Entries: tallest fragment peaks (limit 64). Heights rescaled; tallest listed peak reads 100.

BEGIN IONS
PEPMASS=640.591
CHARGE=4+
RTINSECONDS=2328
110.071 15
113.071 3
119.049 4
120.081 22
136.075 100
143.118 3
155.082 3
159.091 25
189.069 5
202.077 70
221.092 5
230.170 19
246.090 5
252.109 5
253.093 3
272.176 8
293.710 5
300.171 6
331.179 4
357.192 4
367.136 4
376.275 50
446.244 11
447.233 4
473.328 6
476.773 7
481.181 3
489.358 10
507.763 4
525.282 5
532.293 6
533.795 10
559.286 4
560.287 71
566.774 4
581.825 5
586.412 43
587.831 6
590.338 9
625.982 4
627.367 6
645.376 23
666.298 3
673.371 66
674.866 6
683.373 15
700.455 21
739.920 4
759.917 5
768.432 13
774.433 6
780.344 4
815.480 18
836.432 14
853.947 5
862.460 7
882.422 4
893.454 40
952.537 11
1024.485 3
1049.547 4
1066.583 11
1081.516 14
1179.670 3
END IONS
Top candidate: none found
Precursor neutral mass: 2558.335 Da

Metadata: Sample organism: Chryseobacterium sp. P567. Conditions of this sample: strain: WX1; material: cells; time: 24 h; medium: doxycycline degradation medium. Proteins were cut into peptides with trypsin. Setup: Orbitrap Exploris 480, HCD.